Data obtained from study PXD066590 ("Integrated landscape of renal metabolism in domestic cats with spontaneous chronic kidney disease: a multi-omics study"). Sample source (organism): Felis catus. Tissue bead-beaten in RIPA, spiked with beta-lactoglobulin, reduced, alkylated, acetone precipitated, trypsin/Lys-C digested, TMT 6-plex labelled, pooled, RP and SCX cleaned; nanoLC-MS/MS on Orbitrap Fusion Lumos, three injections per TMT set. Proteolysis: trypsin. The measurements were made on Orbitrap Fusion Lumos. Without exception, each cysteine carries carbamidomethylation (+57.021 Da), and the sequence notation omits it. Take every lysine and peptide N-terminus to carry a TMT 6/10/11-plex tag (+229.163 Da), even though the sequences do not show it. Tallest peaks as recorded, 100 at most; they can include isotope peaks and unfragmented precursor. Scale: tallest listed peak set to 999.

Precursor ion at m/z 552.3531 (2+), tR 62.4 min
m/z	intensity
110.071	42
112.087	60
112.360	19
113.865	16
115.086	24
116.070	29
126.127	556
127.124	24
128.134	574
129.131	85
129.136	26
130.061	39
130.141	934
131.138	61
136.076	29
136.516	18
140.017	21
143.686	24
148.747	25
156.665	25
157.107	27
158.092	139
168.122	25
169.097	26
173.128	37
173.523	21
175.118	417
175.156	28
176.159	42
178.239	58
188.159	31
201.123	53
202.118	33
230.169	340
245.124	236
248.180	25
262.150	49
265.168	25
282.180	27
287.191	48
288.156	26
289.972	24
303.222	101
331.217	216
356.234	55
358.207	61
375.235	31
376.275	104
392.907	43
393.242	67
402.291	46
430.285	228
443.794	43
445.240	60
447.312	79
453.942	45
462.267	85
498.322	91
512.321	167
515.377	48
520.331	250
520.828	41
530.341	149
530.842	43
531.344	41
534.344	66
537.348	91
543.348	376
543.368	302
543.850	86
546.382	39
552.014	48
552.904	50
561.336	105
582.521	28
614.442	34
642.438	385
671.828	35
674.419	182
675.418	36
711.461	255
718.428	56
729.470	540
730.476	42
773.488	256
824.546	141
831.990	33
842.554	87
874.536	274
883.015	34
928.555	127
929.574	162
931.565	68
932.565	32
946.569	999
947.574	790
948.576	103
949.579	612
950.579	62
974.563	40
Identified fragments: 175.118 is y1; 262.150 is y2; 375.235 is y3; 462.267 is y4; 561.336 is y5; 674.419 is y6; 773.488 is y7; 331.217 is b1; 430.285 is b2; 543.368 is b3; 642.438 is b4; 729.470 is b5; 842.554 is b6; 157.107 is y1-H2O; 158.092 is y1-NH3; 245.124 is y2-NH3; 358.207 is y3-NH3; 445.240 is y4-NH3; 711.461 is b5-H2O; 824.546 is b6-H2O; 303.222 is a1; 402.291 is a2; 515.377 is a3; 614.442 is a4; 543.348 is p-H2O++; 173.128 is internal SL-CO; 201.123 is internal SL; 288.156 is internal SLS; 112.087 is imm(R-NH3); 230.169 is cleaved tag; 126.127 is tag reporter; 127.124 is tag reporter; 128.134 is tag reporter; 129.131 is tag reporter; 129.136 is tag reporter; 130.141 is tag reporter; 131.138 is tag reporter; 543.850 is p-H2O++ M+1; 675.418 is y6 M+1; 730.476 is b5 M+1
Peptide matches:
* TVLVSLSR, probability 99%
PTMs: only the fixed ones | Molecular formula: C46[13C]4H91N12[15N]O14 | Calculated mass: 1102.6913 Da | Error: +0.3 ppm | Bonds covered: 7 of 7 | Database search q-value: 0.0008 | Source protein: EGF-like domain-containing protein (LRP2, A0ABI8A380) | Residues: 1815-1822 | Taxon: Felis catus